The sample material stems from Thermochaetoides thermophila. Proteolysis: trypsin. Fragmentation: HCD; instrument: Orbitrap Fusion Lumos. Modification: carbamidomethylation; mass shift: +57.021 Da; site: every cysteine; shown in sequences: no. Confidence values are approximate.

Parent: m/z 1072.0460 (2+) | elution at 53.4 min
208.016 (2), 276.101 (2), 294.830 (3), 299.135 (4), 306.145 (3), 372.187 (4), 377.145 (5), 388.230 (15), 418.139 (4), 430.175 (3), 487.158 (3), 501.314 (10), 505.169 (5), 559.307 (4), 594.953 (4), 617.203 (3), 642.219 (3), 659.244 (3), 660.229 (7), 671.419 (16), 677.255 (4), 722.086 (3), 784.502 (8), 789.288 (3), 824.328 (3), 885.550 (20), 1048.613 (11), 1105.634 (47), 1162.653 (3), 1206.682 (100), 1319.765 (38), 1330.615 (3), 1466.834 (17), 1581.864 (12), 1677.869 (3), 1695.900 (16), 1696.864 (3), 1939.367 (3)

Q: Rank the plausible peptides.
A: ATSGMNDFITGYTLGLIGGVR [99%]

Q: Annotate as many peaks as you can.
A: 388.230 y4 | 501.314 y5 | 671.419 y7 | 784.502 y8 | 885.550 y9 | 1048.613 y10 | 1105.634 y11 | 1206.682 y12 | 1319.765 y13 | 1466.834 y14 | 1581.864 y15 | 1695.900 y16 | 677.255 b7 | 824.328 b8 | 299.135 b4-18 | 430.175 b5-18 | 659.244 b7-18 | 660.229 b7-17 | 276.101 internal SGM | 377.145 internal NDF | 418.139 internal GMND